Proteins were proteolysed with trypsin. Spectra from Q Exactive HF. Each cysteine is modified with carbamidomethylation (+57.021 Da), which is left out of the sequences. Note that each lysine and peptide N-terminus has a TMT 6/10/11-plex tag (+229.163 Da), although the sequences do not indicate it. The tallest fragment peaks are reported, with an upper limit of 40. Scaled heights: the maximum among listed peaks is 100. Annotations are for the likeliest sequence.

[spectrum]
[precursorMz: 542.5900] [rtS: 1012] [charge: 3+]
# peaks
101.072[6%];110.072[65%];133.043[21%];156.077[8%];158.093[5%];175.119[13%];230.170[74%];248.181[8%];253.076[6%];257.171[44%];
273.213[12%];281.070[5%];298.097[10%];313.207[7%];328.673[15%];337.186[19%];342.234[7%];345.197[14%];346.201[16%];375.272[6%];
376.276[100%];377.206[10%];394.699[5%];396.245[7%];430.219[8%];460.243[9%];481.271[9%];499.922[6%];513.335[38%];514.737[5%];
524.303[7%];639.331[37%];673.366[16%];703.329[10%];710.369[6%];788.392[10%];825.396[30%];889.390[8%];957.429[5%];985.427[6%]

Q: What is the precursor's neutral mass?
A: Take the m/z, subtract 1.00728, multiply what remains by 3, and you get 1624.748 Da.

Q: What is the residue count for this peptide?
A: Number of residues: 9.

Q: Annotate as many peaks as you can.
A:
101.072  immonium Q
110.072  immonium H
133.043  immonium C(cam)
230.170  tag ion
257.171  y2(2+)
298.097  CH internal
328.673  y3-17(2+)
337.186  y3(2+)
376.276  y1
377.206  b1
394.699  y4(2+)
430.219  y5(2+)
460.243  b2-64
513.335  y2
673.366  y3
703.329  b4-64
788.392  y4
889.390  b6-64
957.429  y6-17

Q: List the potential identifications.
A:
* M(+15.99)M(+15.99)QDADCHK: 99%

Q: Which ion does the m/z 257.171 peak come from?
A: The peak at m/z 257.171 belongs to y2(2+), i.e. the last 2 residues (HK), charge 2+.

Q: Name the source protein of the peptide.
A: Kelch-like protein 31 (Klhl31, Q8BWA5), residues 278 to 286.